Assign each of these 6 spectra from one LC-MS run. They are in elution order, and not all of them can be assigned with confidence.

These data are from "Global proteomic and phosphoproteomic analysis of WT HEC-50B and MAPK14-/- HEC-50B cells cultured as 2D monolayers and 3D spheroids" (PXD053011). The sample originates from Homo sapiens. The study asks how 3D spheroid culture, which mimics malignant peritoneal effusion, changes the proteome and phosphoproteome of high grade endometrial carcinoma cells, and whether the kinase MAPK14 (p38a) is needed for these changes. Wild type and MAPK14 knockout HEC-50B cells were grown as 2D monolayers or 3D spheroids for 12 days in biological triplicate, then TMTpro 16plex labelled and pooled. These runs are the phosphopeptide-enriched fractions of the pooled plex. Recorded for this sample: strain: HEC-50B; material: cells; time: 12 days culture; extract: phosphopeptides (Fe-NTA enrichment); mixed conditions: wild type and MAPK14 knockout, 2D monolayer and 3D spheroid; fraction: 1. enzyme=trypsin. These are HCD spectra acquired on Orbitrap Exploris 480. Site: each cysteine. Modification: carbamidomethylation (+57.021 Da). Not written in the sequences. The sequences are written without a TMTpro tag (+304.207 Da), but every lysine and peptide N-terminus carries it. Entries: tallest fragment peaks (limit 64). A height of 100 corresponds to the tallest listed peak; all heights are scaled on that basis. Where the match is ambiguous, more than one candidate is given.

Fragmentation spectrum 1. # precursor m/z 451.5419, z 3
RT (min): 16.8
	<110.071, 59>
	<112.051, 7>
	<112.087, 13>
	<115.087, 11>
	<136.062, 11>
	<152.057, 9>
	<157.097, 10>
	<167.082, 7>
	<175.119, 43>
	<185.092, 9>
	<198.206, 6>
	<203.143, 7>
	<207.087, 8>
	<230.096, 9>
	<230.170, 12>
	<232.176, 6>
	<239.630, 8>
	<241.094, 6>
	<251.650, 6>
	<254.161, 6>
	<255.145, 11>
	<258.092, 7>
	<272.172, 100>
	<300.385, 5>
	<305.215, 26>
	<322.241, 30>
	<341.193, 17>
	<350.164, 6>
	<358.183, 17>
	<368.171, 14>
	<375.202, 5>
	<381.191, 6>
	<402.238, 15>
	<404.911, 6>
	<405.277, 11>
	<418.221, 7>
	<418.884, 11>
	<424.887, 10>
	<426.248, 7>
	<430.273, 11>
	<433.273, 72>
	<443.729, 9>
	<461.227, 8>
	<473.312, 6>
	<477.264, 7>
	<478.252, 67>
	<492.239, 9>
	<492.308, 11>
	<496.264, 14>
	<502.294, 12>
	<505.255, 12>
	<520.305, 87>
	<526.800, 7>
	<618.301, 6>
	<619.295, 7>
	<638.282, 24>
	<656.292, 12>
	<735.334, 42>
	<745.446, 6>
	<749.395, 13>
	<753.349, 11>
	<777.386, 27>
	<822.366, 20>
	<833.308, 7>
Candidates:
1. QSPCHS[+79.9663]PR (0.95)
Modified residues: phosphorylation on S6 | Precursor error: +0.7 ppm | Share of listed intensity explained: 70%
Identified fragments:
	<110.071, 59> "imm(H)"
	<112.051, 7> "unassigned"
	<112.087, 13> "imm(R-NH3)"
	<115.087, 11> "unassigned"
	<136.062, 11> "unassigned"
	<152.057, 9> "unassigned"
	<157.097, 10> "internal SP-CO"
	<167.082, 7> "internal SP-H2O"
	<175.119, 43> "y1+"
	<185.092, 9> "internal SP"
	<198.206, 6> "unassigned"
	<203.143, 7> "unassigned"
	<207.087, 8> "unassigned"
	<230.096, 9> "internal PC-CO"
	<230.170, 12> "unassigned"
	<232.176, 6> "unassigned"
	<239.630, 8> "y4-H3PO4++"
	<241.094, 6> "unassigned"
	<251.650, 6> "unassigned"
	<254.161, 6> "y2-H2O+"
	<255.145, 11> "y2-NH3+"
	<258.092, 7> "internal PC"
	<272.172, 100> "y2+"
	<300.385, 5> "unassigned"
	<305.215, 26> "whole tag"
	<322.241, 30> "unassigned"
	<341.193, 17> "y3-H3PO4+"
	<350.164, 6> "unassigned"
	<358.183, 17> "unassigned"
	<368.171, 14> "y6-H3PO4++"
	<375.202, 5> "unassigned"
	<381.191, 6> "unassigned"
	<402.238, 15> "unassigned"
	<404.911, 6> "unassigned"
	<405.277, 11> "a1+"
	<418.221, 7> "unassigned"
	<418.884, 11> "precursor-H3PO4+++"
	<424.887, 10> "unassigned"
	<426.248, 7> "unassigned"
	<430.273, 11> "unassigned"
	<433.273, 72> "b1+"
	<443.729, 9> "unassigned"
	<461.227, 8> "unassigned"
	<473.312, 6> "unassigned"
	<477.264, 7> "unassigned"
	<478.252, 67> "y4-H3PO4+"
	<492.239, 9> "b6-H3PO4++"
	<492.308, 11> "a2+"
	<496.264, 14> "unassigned"
	<502.294, 12> "b2-H2O+"
	<505.255, 12> "unassigned"
	<520.305, 87> "b2+"
	<526.800, 7> "unassigned"
	<618.301, 6> "unassigned"
	<619.295, 7> "unassigned"
	<638.282, 24> "y5-H3PO4+"
	<656.292, 12> "unassigned"
	<735.334, 42> "y6-H3PO4+"
	<745.446, 6> "unassigned"
	<749.395, 13> "a4+"
	<753.349, 11> "unassigned"
	<777.386, 27> "b4+"
	<822.366, 20> "y7-H3PO4+"
	<833.308, 7> "y6+"

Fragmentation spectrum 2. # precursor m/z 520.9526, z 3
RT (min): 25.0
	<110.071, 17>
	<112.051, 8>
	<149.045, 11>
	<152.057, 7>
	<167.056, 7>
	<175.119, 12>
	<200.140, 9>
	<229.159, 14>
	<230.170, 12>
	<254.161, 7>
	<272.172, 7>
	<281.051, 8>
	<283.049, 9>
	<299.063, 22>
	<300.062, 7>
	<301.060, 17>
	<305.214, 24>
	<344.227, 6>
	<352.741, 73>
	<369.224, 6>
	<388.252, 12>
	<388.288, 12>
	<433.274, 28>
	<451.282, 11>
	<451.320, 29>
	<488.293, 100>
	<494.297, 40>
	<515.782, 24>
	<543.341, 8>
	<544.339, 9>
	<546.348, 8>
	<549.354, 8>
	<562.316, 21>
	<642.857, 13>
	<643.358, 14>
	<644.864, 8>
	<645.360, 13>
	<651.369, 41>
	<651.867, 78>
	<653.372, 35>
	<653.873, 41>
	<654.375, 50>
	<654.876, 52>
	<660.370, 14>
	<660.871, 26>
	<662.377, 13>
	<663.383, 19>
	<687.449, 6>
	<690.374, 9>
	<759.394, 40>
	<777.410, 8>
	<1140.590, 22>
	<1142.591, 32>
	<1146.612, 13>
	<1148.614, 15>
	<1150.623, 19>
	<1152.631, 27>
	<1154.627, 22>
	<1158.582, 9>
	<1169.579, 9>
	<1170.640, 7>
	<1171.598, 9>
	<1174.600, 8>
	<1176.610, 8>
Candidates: none found

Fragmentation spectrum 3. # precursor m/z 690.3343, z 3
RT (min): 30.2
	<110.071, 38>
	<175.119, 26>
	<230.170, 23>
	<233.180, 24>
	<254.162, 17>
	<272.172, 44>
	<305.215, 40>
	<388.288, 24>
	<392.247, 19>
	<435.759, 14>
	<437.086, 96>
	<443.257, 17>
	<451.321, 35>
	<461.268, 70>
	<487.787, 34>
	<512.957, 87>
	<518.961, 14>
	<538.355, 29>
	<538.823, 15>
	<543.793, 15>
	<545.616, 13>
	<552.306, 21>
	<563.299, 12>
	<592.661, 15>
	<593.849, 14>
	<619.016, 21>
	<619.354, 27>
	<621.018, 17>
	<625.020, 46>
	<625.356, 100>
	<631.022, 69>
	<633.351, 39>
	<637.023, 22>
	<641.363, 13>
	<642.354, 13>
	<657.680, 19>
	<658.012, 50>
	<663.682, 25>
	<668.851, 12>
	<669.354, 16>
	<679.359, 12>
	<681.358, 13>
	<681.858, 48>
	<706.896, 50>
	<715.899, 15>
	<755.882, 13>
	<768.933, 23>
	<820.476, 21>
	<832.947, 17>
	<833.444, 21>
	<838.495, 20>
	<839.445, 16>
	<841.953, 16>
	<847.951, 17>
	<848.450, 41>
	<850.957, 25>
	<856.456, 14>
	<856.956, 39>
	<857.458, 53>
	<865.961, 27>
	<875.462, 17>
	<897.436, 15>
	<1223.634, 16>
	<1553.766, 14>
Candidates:
1. SS[+79.9663]PEQPRPS[+79.9663]TSK (0.45)
2. SS[+79.9663]PEQPRPST[+79.9663]SK (0.40)
Localization is not certain.
Identified fragments under the best match:
	<110.071, 38> "unassigned"
	<175.119, 26> "unassigned"
	<230.170, 23> "unassigned"
	<233.180, 24> "unassigned"
	<254.162, 17> "unassigned"
	<272.172, 44> "unassigned"
	<305.215, 40> "whole tag"
	<388.288, 24> "unassigned"
	<392.247, 19> "b1+"
	<435.759, 14> "unassigned"
	<437.086, 96> "unassigned"
	<443.257, 17> "unassigned"
	<451.321, 35> "y1+"
	<461.268, 70> "b2-H3PO4+"
	<487.787, 34> "unassigned"
	<512.957, 87> "unassigned"
	<518.961, 14> "unassigned"
	<538.355, 29> "y2+"
	<538.823, 15> "unassigned"
	<543.793, 15> "unassigned"
	<545.616, 13> "unassigned"
	<552.306, 21> "unassigned"
	<563.299, 12> "unassigned"
	<592.661, 15> "unassigned"
	<593.849, 14> "y8-H3PO4++"
	<619.016, 21> "unassigned"
	<619.354, 27> "unassigned"
	<621.018, 17> "unassigned"
	<625.020, 46> "unassigned"
	<625.356, 100> "unassigned"
	<631.022, 69> "unassigned"
	<633.351, 39> "unassigned"
	<637.023, 22> "unassigned"
	<641.363, 13> "unassigned"
	<642.354, 13> "unassigned"
	<657.680, 19> "precursor-H3PO4+++"
	<658.012, 50> "unassigned"
	<663.682, 25> "unassigned"
	<668.851, 12> "unassigned"
	<669.354, 16> "unassigned"
	<679.359, 12> "unassigned"
	<681.358, 13> "unassigned"
	<681.858, 48> "unassigned"
	<706.896, 50> "y10-H3PO4++"
	<715.899, 15> "unassigned"
	<755.882, 13> "y10++"
	<768.933, 23> "unassigned"
	<820.476, 21> "unassigned"
	<832.947, 17> "unassigned"
	<833.444, 21> "unassigned"
	<838.495, 20> "unassigned"
	<839.445, 16> "unassigned"
	<841.953, 16> "unassigned"
	<847.951, 17> "unassigned"
	<848.450, 41> "unassigned"
	<850.957, 25> "unassigned"
	<856.456, 14> "unassigned"
	<856.956, 39> "unassigned"
	<857.458, 53> "unassigned"
	<865.961, 27> "unassigned"
	<875.462, 17> "unassigned"
	<897.436, 15> "unassigned"
	<1223.634, 16> "unassigned"
	<1553.766, 14> "unassigned"

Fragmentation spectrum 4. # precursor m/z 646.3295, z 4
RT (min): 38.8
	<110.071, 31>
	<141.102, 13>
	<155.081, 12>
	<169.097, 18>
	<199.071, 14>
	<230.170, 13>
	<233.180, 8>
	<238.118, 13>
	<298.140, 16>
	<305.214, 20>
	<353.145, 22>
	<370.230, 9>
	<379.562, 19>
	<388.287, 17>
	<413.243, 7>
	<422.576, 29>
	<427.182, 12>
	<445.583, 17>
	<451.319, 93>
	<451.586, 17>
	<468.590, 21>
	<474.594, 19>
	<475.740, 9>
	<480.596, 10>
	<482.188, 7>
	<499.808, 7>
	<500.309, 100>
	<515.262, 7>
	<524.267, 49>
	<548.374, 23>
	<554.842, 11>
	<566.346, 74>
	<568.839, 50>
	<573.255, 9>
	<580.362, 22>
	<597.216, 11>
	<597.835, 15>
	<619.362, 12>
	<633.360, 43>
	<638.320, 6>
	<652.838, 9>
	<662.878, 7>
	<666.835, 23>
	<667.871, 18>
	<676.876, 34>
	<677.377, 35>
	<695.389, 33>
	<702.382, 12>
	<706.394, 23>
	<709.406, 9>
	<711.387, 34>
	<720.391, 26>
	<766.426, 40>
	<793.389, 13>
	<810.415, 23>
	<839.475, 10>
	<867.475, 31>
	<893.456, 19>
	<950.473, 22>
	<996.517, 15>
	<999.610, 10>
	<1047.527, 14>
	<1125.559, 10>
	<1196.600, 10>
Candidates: no reliable match

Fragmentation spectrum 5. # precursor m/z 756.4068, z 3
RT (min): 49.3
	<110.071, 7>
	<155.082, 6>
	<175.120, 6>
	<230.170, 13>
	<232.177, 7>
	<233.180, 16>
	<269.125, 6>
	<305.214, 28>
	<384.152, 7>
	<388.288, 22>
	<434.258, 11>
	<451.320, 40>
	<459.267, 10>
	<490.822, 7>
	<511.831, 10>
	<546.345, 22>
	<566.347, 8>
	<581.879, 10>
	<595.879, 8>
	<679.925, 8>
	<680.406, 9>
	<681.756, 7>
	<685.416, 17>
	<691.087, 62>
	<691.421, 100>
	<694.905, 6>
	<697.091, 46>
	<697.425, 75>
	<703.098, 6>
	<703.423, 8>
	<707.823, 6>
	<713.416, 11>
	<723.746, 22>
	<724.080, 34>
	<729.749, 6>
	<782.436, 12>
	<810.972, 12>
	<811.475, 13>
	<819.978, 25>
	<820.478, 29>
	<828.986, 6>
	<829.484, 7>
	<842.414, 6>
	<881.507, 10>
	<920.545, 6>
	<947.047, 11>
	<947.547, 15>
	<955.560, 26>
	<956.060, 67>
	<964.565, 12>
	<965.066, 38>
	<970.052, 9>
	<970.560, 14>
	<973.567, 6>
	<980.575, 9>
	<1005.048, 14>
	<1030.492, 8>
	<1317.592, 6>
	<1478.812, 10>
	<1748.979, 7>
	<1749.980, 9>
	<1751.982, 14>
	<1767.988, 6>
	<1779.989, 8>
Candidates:
1. EKRS[+79.9663]VVS[+79.9663]FDK (0.99)
Modified residues: phosphorylation on S4 and phosphorylation on S7 | Precursor error: +1.8 ppm | Share of listed intensity explained: 21%
Identified fragments:
	<110.071, 7> "unassigned"
	<155.082, 6> "unassigned"
	<175.120, 6> "unassigned"
	<230.170, 13> "unassigned"
	<232.177, 7> "unassigned"
	<233.180, 16> "unassigned"
	<269.125, 6> "unassigned"
	<305.214, 28> "whole tag"
	<384.152, 7> "unassigned"
	<388.288, 22> "unassigned"
	<434.258, 11> "b1+"
	<451.320, 40> "y1+"
	<459.267, 10> "unassigned"
	<490.822, 7> "unassigned"
	<511.831, 10> "b3++"
	<546.345, 22> "b4-H3PO4++"
	<566.347, 8> "y2+"
	<581.879, 10> "unassigned"
	<595.879, 8> "b5-H3PO4++"
	<679.925, 8> "unassigned"
	<680.406, 9> "unassigned"
	<681.756, 7> "unassigned"
	<685.416, 17> "unassigned"
	<691.087, 62> "unassigned"
	<691.421, 100> "unassigned"
	<694.905, 6> "unassigned"
	<697.091, 46> "unassigned"
	<697.425, 75> "unassigned"
	<703.098, 6> "unassigned"
	<703.423, 8> "unassigned"
	<707.823, 6> "unassigned"
	<713.416, 11> "y3+"
	<723.746, 22> "precursor-H3PO4+++"
	<724.080, 34> "precursor-H3PO4+++ 13C"
	<729.749, 6> "unassigned"
	<782.436, 12> "y4-H3PO4+"
	<810.972, 12> "unassigned"
	<811.475, 13> "unassigned"
	<819.978, 25> "unassigned"
	<820.478, 29> "unassigned"
	<828.986, 6> "unassigned"
	<829.484, 7> "unassigned"
	<842.414, 6> "unassigned"
	<881.507, 10> "y5-H3PO4+"
	<920.545, 6> "unassigned"
	<947.047, 11> "unassigned"
	<947.547, 15> "unassigned"
	<955.560, 26> "unassigned"
	<956.060, 67> "unassigned"
	<964.565, 12> "unassigned"
	<965.066, 38> "unassigned"
	<970.052, 9> "unassigned"
	<970.560, 14> "unassigned"
	<973.567, 6> "unassigned"
	<980.575, 9> "y6-H3PO4+"
	<1005.048, 14> "unassigned"
	<1030.492, 8> "unassigned"
	<1317.592, 6> "unassigned"
	<1478.812, 10> "unassigned"
	<1748.979, 7> "unassigned"
	<1749.980, 9> "unassigned"
	<1751.982, 14> "unassigned"
	<1767.988, 6> "unassigned"
	<1779.989, 8> "unassigned"

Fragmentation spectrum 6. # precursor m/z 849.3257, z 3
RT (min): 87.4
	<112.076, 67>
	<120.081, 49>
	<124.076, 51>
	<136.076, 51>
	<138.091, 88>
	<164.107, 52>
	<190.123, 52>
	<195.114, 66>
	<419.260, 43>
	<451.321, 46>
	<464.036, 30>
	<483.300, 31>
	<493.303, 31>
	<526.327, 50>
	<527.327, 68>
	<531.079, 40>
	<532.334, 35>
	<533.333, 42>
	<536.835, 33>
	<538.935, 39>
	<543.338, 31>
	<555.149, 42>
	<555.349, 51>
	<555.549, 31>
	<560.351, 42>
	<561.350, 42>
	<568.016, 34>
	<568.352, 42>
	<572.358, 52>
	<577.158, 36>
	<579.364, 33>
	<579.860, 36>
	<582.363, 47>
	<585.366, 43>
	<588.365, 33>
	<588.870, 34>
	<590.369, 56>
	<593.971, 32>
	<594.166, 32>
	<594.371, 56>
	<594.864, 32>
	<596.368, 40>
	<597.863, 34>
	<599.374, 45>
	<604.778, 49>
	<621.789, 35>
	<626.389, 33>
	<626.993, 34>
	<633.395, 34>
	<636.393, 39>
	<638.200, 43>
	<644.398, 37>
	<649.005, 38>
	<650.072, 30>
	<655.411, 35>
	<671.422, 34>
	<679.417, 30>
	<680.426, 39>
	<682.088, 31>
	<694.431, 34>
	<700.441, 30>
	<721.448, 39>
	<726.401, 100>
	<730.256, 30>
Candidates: none found